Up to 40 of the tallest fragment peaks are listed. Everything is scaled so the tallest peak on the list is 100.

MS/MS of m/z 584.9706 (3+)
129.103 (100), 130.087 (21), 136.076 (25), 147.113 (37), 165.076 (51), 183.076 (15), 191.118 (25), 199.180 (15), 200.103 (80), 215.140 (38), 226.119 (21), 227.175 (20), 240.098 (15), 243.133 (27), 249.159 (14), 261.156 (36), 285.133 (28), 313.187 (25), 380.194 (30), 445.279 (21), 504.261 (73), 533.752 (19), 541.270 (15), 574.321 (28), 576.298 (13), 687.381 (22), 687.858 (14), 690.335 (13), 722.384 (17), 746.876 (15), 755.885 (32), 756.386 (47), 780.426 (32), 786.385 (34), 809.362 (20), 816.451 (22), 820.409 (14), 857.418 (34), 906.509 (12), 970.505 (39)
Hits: {"LEHWNEKEIEALNK": "secure"}
Modifications: none; Formula: C78H121N21O25; Calculated mass: 1751.8842 Da; Precursor error: +3.3 ppm; Cleavages seen: 11 of 13; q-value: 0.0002
Fragment ions:
147.113	y1
261.156	y2
445.279	y4
574.321	y5
816.451	y7
755.885	y12 2+
504.261	y12 3+
820.409	y13 2+
243.133	b2
380.194	b3
809.362	b6
533.752	b8 2+
690.335	b11 2+
746.876	b12 2+
129.103	y1-H2O
130.087	y1-NH3
215.140	a2
756.386	y12 2+ 13C

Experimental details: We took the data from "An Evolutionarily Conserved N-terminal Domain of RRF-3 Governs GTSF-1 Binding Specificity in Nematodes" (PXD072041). The study covers Caenorhabditis briggsae and Pristionchus pacificus. Experimental condition: material: whole animals (gravid adults); genotype: wild type; treatment: IgG control (rabbit IgG); time: adult; extract: immunoprecipitation. Peptides were generated by digestion with trypsin. Which instrument and fragmentation? Q Exactive Plus and HCD.